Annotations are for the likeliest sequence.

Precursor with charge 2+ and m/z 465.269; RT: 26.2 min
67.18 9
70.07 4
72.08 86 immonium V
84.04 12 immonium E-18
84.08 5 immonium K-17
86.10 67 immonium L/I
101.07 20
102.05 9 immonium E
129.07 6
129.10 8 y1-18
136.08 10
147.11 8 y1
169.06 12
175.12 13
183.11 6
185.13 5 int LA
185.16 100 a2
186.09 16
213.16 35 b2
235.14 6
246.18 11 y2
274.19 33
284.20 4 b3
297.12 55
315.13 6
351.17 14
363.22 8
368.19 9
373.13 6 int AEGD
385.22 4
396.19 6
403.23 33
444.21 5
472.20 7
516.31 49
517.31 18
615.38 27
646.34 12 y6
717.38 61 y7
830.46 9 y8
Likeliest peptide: VLAEGDVVK - 99%
Formula: C41H72N10O14
Explained intensity: 54%
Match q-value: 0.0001
Protein: Putative proliferation-associated protein 2G4 (TGGT1_279390, A0A125YVJ6)
Protein's organism: Toxoplasma gondii
Measured neutral mass: 928.523 Da
Order not fixed by the main ion series: E4-V7
Probably mixed in: EGQVLEVR, 2+, precursor 465.26. Ions: y1 = 175.12, y2 = 274.19, b3 = 315.13, y3 = 403.23, y4 = 516.31, y5 = 615.38

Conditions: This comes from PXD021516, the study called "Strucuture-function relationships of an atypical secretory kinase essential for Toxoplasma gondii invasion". The specimen is from Toxoplasma gondii GT1. The proteins underwent trypsin digestion. Measurements were performed with Q Exactive Plus as the instrument.